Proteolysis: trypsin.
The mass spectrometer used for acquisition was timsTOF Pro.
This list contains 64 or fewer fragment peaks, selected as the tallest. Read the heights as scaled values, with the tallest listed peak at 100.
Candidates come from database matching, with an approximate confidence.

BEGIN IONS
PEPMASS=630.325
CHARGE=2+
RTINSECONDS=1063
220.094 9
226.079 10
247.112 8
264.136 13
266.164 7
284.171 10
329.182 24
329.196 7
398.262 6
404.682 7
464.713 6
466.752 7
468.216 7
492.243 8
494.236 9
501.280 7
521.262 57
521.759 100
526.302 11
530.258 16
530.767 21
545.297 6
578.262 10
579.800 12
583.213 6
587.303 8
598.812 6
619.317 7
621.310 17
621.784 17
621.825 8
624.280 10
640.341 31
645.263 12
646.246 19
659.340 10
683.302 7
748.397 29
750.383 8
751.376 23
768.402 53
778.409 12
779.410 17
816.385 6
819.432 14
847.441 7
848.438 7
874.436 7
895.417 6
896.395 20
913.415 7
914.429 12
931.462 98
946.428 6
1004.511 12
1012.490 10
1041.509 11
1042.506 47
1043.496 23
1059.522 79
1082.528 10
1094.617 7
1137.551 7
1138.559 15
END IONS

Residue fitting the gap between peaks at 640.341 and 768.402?
Gap: 128.061 | Match: glutamine (Q) | Residue mass: 128.059

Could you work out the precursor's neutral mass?
(m/z − 1.00728) × 2 = 1258.635 Da.

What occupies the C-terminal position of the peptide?
K = lysine.

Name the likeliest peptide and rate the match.
TVQYQNELHK (secure)

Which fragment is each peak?
284.171 is y2 | 329.182 is b3 | 492.243 is b4 | 494.236 is int(NELH) | 521.262 is y8-H2O^2+ | 521.759 is y8-NH3^2+ | 526.302 is y4 | 530.258 is y8^2+ | 579.800 is y9^2+ | 621.310 is prec-H2O^2+ | 640.341 is y5 | 750.383 is y6-H2O | 751.376 is y6-NH3 | 768.402 is y6 | 914.429 is y7-NH3 | 931.462 is y7 | 1041.509 is y8-H2O | 1042.506 is y8-NH3 | 1059.522 is y8

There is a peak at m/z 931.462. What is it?
The peak at m/z 931.462 is assigned to y7, which represents the last 7 residues (YQNELHK), charge 1+.

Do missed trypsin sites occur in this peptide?
No.

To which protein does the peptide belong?
Ras-related protein Rab-22A (RAB22A, Q9UL26), residues 46 to 55.